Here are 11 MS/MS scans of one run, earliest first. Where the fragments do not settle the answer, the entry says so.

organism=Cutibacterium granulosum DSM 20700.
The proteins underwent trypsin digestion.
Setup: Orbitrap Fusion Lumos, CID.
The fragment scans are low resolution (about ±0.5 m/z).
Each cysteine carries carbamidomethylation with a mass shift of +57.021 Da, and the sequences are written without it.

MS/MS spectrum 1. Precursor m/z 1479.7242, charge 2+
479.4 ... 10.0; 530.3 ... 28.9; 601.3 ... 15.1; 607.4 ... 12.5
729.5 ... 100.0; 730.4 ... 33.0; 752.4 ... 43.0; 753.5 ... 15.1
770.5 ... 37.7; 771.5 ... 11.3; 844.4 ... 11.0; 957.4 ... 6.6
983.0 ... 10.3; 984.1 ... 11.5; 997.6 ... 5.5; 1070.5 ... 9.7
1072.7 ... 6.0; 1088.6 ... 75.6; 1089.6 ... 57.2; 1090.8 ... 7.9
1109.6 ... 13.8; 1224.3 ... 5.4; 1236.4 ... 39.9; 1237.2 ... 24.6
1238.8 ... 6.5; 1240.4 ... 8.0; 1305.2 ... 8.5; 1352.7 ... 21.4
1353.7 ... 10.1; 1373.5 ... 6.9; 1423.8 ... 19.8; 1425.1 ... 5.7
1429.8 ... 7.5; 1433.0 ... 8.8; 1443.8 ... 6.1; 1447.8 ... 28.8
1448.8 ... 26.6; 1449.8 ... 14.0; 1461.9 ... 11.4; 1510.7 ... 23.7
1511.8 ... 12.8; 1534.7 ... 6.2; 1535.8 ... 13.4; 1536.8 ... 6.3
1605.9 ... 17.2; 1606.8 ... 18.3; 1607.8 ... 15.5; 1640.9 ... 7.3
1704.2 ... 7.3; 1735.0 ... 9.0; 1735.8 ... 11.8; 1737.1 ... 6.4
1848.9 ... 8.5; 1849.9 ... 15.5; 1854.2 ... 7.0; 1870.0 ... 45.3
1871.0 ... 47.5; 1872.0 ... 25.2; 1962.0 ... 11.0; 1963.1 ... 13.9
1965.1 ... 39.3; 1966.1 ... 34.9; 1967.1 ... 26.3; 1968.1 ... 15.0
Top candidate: VLHEKYPELNEASPFDMIDKAPEER via the M+1 peak (98%)
Intensity explained: 66% | Bonds covered: 16 of 24 | Species: Cutibacterium granulosum
Matched peaks: b4 at 479.4 | y4 at 530.3 | y5 at 601.3 | b5 at 607.4 | y6 at 729.5 | y6 iso1 at 730.4 | b6-18 at 752.4 | b6 at 770.5 | b6 iso1 at 771.5 | y7 at 844.4 | y8 at 957.4 | y9-18 at 1070.5 | y9 at 1088.6 | y9 iso1 at 1089.6 | b9 at 1109.6 | y21^2 at 1240.4 | b11 at 1352.7 | b11 iso1 at 1353.7 | y23^2 at 1373.5 | b12 at 1423.8 | y12 at 1447.8 | y12 iso1 at 1448.8 | b13 at 1510.7 | b13 iso1 at 1511.8 | y13 at 1534.7 | y14 at 1605.9 | y14 iso1 at 1606.8 | y15 at 1735.0 | y15 iso1 at 1735.8 | y16 at 1848.9 | b16 at 1870.0 | b16 iso1 at 1871.0 | y17 at 1962.0 | y17 iso1 at 1963.1

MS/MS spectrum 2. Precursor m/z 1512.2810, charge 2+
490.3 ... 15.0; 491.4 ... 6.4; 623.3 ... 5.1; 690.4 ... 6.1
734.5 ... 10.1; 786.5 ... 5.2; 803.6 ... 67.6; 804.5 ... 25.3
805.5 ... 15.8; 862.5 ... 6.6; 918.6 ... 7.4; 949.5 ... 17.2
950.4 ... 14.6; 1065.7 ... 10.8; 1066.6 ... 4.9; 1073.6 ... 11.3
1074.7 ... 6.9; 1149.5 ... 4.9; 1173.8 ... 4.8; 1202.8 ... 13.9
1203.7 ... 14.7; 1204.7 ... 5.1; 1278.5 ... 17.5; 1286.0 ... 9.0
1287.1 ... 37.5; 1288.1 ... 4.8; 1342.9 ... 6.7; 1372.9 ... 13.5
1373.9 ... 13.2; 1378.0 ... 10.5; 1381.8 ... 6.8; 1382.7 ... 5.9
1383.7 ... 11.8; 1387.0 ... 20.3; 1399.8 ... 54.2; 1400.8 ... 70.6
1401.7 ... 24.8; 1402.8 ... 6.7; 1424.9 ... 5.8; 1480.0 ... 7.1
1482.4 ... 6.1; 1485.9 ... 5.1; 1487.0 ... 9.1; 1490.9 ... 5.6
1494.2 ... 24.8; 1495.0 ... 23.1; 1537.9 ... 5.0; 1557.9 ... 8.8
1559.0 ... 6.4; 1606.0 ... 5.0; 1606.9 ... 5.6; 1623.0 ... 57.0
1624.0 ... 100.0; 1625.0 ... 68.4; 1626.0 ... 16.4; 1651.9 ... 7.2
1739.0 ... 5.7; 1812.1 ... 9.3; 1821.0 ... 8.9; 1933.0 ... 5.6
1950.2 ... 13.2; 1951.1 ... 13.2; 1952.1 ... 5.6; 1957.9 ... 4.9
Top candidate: LHAEPGEKPNPN(deam)DHLGLHFDLTVPFAR via the M+1 peak (80%); alternatively LHAEPGEKPN(deam)PNDHLGLHFDLTVPFAR via the M+1 peak (5%)
Matched peaks, assuming the first: y4 at 490.3 | y4 iso1 at 491.4 | y6 at 690.4 | b7 at 734.5 | y7-17 at 786.5 | y7 at 803.6 | y7 iso1 at 804.5 | b8 at 862.5 | y8 at 918.6 | y9 at 1065.7 | y9 iso1 at 1066.6 | b10 at 1073.6 | b10 iso1 at 1074.7 | y10 at 1202.8 | y23^2 at 1287.1 | y12 at 1372.9 | y12 iso1 at 1373.9 | y25-18^2 at 1378.0 | b13-17 at 1383.7 | y25^2 at 1387.0 | b13 at 1400.8 | b13 iso1 at 1401.7 | b26^2 at 1424.9 | y13 at 1485.9 | b14 at 1537.9 | y14-17 at 1606.0 | y14-17 iso1 at 1606.9 | y14 at 1623.0 | b17 at 1821.0 | y17-17 at 1933.0 | y17 at 1950.2 | y17 iso1 at 1951.1

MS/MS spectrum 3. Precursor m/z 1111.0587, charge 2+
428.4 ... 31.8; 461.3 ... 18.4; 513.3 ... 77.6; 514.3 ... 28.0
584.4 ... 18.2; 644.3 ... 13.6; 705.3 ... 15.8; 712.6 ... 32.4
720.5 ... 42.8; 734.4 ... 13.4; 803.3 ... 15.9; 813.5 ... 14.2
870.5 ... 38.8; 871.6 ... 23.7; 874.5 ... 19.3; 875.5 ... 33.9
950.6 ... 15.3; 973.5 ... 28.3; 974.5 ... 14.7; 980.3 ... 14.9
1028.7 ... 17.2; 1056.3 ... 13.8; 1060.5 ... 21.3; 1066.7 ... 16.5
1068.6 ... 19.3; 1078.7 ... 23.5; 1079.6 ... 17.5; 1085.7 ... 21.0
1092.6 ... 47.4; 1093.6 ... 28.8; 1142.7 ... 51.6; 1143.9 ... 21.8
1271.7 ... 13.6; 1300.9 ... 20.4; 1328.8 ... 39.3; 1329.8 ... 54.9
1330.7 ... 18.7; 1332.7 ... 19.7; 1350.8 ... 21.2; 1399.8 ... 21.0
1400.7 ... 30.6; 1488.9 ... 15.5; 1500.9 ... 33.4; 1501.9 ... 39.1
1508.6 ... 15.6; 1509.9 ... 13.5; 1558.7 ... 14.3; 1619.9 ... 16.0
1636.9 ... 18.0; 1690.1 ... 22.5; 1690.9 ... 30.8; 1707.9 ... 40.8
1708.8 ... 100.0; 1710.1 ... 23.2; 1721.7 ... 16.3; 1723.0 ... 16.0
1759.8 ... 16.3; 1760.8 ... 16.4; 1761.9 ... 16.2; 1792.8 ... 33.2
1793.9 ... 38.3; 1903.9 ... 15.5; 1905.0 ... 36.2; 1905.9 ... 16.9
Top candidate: GADMVFVTAGEGGGTGTGAAPVVAK via the M+1 peak (99%)
Intensity explained: 45% | Bonds covered: 13 of 24 | Species: Cutibacterium granulosum
Matched peaks: y5 at 513.3 | y5 iso1 at 514.3 | y6 at 584.4 | y8 at 712.6 | b7 at 720.5 | y9 at 813.5 | y10 at 870.5 | y10 iso1 at 871.6 | b9-18 at 874.5 | y22-18^2 at 980.3 | y12 at 1028.7 | b11-18 at 1060.5 | y13-17 at 1068.6 | b11 at 1078.7 | b11 iso1 at 1079.6 | y13 at 1085.7 | y14 at 1142.7 | y15 at 1271.7 | y16 at 1328.8 | b15-18 at 1332.7 | b15 at 1350.8 | y17 at 1399.8 | y18 at 1500.9 | y18 iso1 at 1501.9 | b19 at 1636.9 | b20 at 1707.9 | b22 at 1903.9

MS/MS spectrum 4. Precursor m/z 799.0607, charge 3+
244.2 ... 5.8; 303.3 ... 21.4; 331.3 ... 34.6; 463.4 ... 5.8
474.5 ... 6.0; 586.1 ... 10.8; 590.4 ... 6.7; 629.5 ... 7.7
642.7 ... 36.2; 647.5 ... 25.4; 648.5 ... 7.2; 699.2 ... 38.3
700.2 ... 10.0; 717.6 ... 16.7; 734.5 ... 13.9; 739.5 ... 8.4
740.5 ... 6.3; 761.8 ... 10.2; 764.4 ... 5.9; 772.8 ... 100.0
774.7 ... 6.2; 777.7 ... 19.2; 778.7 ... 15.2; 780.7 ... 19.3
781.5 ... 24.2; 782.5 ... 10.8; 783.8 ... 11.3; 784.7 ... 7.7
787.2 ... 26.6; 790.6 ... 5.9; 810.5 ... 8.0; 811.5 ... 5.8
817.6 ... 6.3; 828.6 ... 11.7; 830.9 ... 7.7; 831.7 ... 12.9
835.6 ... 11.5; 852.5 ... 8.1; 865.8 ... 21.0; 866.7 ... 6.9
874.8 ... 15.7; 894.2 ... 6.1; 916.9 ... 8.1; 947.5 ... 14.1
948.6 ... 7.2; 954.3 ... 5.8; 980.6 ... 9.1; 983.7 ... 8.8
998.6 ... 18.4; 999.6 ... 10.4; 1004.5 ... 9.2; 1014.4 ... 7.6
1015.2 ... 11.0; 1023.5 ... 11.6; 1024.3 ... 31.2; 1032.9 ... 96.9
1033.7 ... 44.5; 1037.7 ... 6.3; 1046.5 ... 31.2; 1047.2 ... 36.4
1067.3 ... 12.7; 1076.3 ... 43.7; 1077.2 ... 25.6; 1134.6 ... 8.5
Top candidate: MDQ(deam)ARPDDVAALIYTSGTTGSPK (55%); alternatively MDQARPDDVAALIYTSGTTGSPK via the M+1 peak (35%)
Species: Cutibacterium granulosum
Matched peaks, assuming the first: y2 at 244.2 | y3 at 331.3 | y6 at 590.4 | y7-18 at 629.5 | b12^2 at 642.7 | y7 at 647.5 | b13^2 at 699.2 | y8 at 734.5 | y9-18 at 817.6 | b15^2 at 831.7 | y9 at 835.6 | b16^2 at 874.8 | b18^2 at 954.3 | y10-18 at 980.6 | y10 at 998.6 | y10 iso1 at 999.6 | b19^2 at 1004.5 | b20-18^2 at 1024.3 | b20^2 at 1032.9 | b21^2 at 1076.3

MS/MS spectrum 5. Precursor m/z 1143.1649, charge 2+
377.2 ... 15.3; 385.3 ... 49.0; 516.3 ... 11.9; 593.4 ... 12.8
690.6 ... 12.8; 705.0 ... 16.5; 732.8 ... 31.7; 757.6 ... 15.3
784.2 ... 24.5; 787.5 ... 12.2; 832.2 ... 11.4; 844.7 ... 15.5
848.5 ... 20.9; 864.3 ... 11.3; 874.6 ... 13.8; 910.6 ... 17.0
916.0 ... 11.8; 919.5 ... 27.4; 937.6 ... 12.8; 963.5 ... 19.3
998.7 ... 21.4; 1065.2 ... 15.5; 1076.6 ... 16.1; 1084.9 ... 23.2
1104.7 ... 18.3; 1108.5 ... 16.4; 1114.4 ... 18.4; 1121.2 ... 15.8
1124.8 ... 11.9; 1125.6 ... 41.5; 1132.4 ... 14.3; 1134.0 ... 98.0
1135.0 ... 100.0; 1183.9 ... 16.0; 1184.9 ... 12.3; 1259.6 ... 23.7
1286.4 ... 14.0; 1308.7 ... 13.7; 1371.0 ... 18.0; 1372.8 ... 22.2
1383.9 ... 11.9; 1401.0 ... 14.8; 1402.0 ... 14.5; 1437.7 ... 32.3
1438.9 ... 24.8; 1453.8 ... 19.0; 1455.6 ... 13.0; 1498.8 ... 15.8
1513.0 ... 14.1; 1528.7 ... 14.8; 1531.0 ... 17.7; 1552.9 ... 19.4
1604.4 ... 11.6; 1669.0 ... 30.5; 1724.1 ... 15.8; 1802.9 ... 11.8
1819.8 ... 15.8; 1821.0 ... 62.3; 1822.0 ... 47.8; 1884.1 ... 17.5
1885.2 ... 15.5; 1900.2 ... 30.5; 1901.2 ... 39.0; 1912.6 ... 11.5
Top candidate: RPPIPIIGGTVVSIQGGQELPR via the M+1 peak (70%); alternatively RPPIPIIGGTVVSIQGGQ(deam)ELPR (5%)
Matched peaks, assuming the first: y3 at 385.3 | b7 at 787.5 | b8 at 844.7 | p-18^2 at 1134.0 | y11 or b12-17 at 1183.9 | y13 at 1383.9 | b14 at 1401.0 | b14 iso1 at 1402.0 | y17 at 1724.1 | y18 at 1821.0 | y18 iso1 at 1822.0 | b19 at 1900.2 | b19 iso1 at 1901.2

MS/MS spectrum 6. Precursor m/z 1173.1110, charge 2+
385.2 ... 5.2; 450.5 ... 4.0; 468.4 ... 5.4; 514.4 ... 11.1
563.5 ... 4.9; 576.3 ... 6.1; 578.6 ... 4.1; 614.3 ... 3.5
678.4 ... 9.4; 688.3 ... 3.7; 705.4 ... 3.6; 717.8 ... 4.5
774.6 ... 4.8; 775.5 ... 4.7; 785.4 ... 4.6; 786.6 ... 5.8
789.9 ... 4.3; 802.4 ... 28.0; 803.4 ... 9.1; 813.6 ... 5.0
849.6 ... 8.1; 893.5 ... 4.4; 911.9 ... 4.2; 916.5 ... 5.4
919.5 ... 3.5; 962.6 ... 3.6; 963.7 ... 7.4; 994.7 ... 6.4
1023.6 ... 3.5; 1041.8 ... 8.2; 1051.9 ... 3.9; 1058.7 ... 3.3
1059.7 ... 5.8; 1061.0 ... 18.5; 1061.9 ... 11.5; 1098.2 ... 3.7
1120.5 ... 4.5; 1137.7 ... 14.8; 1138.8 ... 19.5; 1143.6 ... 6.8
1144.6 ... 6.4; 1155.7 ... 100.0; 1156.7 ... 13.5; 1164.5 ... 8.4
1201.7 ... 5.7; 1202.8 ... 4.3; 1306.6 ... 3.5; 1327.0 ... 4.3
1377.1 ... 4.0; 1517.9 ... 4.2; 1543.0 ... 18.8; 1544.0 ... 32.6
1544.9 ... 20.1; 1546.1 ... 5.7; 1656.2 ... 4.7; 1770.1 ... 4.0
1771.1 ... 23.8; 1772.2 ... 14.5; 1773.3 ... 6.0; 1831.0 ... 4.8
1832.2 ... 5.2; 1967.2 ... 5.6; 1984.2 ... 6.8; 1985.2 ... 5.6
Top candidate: SHHNVGGLPEDLQFSLVEPLR via the M+1 peak (50%); alternatively SHHN(deam)VGGLPEDLQFSLVEPLR (40%)
Species: Cutibacterium granulosum
Matched peaks, assuming the first: y3 at 385.2 | y4 at 514.4 | b6-18 at 614.3 | a8 at 774.6 | b8-17 at 785.4 | b8 at 802.4 | b8 iso1 at 803.4 | y7 at 813.6 | y19^2 at 1061.0 | b11 at 1143.6 | p-17^2 at 1164.5 | y10 at 1201.7 | y10 iso1 at 1202.8 | y13 at 1543.0 | y16 at 1770.1 | b17 at 1831.0 | b17 iso1 at 1832.2

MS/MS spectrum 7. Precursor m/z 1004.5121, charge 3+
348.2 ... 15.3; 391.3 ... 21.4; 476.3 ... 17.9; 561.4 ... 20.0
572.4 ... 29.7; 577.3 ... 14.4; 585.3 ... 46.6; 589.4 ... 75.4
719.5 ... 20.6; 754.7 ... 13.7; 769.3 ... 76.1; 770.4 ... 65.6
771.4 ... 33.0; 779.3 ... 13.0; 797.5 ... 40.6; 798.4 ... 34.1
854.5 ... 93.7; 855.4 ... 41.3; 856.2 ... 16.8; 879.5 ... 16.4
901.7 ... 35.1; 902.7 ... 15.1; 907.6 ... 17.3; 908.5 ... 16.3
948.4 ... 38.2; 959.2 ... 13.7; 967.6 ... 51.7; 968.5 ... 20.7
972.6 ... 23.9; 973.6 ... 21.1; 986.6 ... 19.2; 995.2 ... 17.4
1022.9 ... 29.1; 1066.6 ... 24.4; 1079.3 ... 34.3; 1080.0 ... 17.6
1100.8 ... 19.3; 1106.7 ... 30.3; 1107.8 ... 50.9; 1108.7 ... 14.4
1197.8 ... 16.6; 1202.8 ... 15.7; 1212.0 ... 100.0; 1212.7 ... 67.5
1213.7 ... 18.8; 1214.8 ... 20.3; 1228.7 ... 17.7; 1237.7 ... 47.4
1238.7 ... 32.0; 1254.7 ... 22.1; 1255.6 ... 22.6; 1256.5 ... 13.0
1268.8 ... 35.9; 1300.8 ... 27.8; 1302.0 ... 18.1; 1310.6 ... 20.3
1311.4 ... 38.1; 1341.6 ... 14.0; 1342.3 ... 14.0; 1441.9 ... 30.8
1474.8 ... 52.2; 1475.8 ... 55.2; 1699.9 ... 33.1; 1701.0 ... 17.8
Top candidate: KAEFLPESVVAEHVGYGMVLGPDGHPFK via the M+1 peak (99%)
Intensity explained: 55% | Bonds covered: 16 of 27 | Species: Cutibacterium granulosum
Matched peaks: y3 at 391.3 | b4 at 476.3 | a5 at 561.4 | b5-17 at 572.4 | y5 at 585.3 | b5 at 589.4 | b13^2 at 719.5 | b14^2 at 769.3 | y7 or b15^2 at 797.5 | y8 at 854.5 | y8 iso1 at 855.4 | b17^2 at 907.6 | y9 at 967.6 | y9 iso1 at 968.5 | b19^2 at 1022.9 | y10 at 1066.6 | b20^2 at 1079.3 | b10 at 1100.8 | b21^2 at 1107.8 | y23-18^2 at 1202.8 | y23^2 at 1212.0 | y12 at 1254.7 | b12 at 1300.8 | b12 iso1 at 1302.0 | b25^2 at 1310.6 | y25^2 at 1341.6 | y27^2 at 1441.9 | y14 at 1474.8 | y14 iso1 at 1475.8

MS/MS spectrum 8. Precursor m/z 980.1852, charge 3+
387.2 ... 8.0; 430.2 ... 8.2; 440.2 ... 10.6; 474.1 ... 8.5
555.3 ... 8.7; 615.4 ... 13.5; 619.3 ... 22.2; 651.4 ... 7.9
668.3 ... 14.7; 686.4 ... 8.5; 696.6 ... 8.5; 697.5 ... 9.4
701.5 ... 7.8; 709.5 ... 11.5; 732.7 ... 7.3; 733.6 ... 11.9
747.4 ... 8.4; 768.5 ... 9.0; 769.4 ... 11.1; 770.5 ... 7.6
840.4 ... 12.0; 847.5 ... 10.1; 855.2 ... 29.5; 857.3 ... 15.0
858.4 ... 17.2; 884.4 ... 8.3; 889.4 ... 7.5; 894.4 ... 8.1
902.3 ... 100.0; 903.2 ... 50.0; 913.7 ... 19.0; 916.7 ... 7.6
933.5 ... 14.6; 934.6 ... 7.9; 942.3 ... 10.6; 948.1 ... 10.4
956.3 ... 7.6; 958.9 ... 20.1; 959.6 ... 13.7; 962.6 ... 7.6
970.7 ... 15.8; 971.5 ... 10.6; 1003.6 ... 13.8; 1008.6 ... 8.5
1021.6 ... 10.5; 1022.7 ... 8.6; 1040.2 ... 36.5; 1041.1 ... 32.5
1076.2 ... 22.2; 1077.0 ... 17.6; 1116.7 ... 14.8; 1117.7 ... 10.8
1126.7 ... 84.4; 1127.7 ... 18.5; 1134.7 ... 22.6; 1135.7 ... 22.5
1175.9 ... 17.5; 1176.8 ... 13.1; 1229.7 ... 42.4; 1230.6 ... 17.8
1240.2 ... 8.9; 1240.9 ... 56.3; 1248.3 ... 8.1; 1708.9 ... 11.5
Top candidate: LSSGIEVTAYIPGIGHN(deam)LQEHSM(ox)VLVR via the M+1 peak (55%); alternatively LSSGIEVTAYIPGIGHNLQ(deam)EHSM(ox)VLVR via the M+1 peak (25%); alternatively LSSGIEVTAYIPGIGHNLQEHSM(ox)VLVR via the M+2 peak (5%)
Species: Cutibacterium granulosum
Matched peaks, assuming the first: y3 at 387.2 | a5 or b9^2 at 430.2 | b5-18 at 440.2 | y5-18 at 615.4 | b7-18 at 668.3 | b7 at 686.4 | b14^2 at 701.5 | b9-18 or y7-17 at 840.4 | y7 at 857.3 | b9 at 858.4 | y24^3 at 884.4 | y16^2 at 902.3 | y26^3 at 942.3 | y17^2 at 958.9 | b10-18 at 1003.6 | b10 at 1021.6 | b10 iso1 at 1022.7 | y19^2 at 1076.2 | b11-18 at 1116.7 | b11-18 iso1 at 1117.7 | y20^2 at 1126.7 | b11 at 1134.7 | y22^2 at 1240.9

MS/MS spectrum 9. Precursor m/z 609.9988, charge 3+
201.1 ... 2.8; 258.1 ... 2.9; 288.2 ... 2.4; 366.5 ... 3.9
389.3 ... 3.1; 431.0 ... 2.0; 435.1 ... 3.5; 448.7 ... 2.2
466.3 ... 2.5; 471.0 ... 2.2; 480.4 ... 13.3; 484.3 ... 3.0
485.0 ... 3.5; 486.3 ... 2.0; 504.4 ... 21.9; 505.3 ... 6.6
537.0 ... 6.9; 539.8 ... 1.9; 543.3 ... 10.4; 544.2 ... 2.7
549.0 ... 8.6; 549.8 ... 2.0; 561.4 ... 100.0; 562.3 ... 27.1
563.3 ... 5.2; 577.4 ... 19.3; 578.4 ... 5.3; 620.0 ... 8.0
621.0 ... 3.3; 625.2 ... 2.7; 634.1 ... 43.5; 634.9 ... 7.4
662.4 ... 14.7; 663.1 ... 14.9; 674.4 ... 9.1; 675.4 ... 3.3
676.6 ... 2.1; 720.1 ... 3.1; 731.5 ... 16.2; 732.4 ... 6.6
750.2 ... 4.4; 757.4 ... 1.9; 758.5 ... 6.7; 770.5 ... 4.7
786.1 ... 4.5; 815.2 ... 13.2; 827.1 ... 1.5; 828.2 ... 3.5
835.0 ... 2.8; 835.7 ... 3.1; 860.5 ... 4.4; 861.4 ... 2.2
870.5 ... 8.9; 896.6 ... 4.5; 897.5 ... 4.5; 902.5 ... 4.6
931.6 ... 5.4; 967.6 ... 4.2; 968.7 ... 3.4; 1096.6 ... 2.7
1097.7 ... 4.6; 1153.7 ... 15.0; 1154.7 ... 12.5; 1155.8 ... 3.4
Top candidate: SAVAFGHLLAEGIGDTIR via the M+1 peak (99%)
Intensity explained: 70% | Bonds covered: 11 of 17 | Species: Cutibacterium granulosum
Matched peaks: b3 at 258.1 | y2 at 288.2 | y3 at 389.3 | y9^2 at 466.3 | b10^2 at 484.3 | y4 at 504.4 | y5-18 at 543.3 | y5-18 iso1 at 544.2 | b11^2 at 549.0 | y5 at 561.4 | y5 iso1 at 562.3 | b12^2 at 577.4 | b13^2 at 634.1 | b14^2 at 662.4 | y6 at 674.4 | y6 iso1 at 675.4 | b15^2 at 720.1 | y7 at 731.5 | y7 iso1 at 732.4 | b16^2 at 770.5 | y16^2 at 835.0 | y8 at 860.5 | y8 iso1 at 861.4 | y17^2 at 870.5 | b9 at 896.6 | y9 at 931.6 | b10 at 967.6 | b11 at 1096.6 | b12 at 1153.7 | b12 iso1 at 1154.7

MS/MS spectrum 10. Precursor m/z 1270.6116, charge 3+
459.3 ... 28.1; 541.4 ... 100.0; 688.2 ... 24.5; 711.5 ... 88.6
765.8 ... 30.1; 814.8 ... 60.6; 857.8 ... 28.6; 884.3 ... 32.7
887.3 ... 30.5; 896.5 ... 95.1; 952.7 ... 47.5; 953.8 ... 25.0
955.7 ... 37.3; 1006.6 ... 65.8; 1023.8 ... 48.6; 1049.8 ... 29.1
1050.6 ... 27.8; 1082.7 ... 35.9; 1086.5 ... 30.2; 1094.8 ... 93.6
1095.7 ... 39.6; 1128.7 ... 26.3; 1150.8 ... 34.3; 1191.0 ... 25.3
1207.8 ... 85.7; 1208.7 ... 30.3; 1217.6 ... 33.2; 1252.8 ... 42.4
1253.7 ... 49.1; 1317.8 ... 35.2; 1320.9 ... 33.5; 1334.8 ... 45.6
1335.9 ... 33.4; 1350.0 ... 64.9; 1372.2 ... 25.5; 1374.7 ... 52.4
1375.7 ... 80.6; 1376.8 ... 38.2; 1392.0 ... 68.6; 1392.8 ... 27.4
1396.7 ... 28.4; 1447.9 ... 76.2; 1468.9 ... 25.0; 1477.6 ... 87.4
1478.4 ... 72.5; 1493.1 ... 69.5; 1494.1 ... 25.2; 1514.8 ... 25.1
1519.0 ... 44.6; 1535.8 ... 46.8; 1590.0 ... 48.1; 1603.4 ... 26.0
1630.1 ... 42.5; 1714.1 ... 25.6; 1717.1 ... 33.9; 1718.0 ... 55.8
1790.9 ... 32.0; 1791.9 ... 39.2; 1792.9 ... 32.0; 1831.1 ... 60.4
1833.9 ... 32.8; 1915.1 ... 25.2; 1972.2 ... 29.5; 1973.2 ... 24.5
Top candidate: VLVDDQGEPDAVHSIASGLDYPGVGPQ(deam)HAYFDQVGR (50%); alternatively VLVDDQGEPDAVHSIASGLDYPGVGPQHAYFDQVGR via the M+1 peak (25%); alternatively VLVDDQ(deam)GEPDAVHSIASGLDYPGVGPQHAYFDQVGR (15%)
Species: Cutibacterium granulosum
Matched peaks, assuming the first: y4 at 459.3 | b13^2 or y12^2 at 688.2 | y7 at 884.3 | b19^2 or b28^3 at 952.7 | y8 at 955.7 | y20^2 at 1082.7 | y32^3 at 1128.7 | y12 or b13 at 1375.7 | y28-18^2 at 1468.9 | y28^2 at 1477.6 | y14-17 at 1514.8 | b18 at 1790.9 | y16 at 1791.9 | y16 iso1 at 1792.9

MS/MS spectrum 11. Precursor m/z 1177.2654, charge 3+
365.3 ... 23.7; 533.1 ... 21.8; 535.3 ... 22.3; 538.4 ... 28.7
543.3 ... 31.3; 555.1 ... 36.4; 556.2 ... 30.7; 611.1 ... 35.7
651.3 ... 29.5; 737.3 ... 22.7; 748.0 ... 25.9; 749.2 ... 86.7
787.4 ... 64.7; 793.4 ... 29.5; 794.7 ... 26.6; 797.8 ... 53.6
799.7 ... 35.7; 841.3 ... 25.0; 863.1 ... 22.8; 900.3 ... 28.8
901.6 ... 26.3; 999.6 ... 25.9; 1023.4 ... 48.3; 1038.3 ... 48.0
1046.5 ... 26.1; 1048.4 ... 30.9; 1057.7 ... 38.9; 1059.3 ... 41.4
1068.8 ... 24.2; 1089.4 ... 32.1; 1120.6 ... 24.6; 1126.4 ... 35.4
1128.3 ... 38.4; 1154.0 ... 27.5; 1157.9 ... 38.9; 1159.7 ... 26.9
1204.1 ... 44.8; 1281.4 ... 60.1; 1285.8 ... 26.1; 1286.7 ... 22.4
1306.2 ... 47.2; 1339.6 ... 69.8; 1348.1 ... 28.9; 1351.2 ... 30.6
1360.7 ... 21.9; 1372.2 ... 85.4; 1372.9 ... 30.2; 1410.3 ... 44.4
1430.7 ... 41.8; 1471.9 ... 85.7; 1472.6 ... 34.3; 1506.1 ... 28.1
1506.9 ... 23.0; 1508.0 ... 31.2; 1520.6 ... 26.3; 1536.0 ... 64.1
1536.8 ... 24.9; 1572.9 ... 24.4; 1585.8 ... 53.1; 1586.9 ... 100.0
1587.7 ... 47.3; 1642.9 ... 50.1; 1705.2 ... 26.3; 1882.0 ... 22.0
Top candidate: NMITGAAQMDGAILVVAATDGPMPQ(deam)THEHVLLAR (35%); alternatively NMITGAAQMDGAILVVAATDGPMPQTHEHVLLAR via the M+1 peak (20%); alternatively NMITGAAQ(deam)MDGAILVVAATDGPMPQTHEHVLLAR (10%)
Matched peaks, assuming the first: y9^2 at 538.4 | y11^2 at 651.3 | b8 at 787.4 | b16^2 at 793.4 | b9-18 at 900.3 | y26^2 at 1372.2 | y28^2 at 1471.9 | b30-18^2 at 1520.6 | y30^2 at 1536.0 | b16 at 1585.8 | y14 at 1586.9 | y14 iso1 at 1587.7 | y32^2 or b32^2 at 1642.9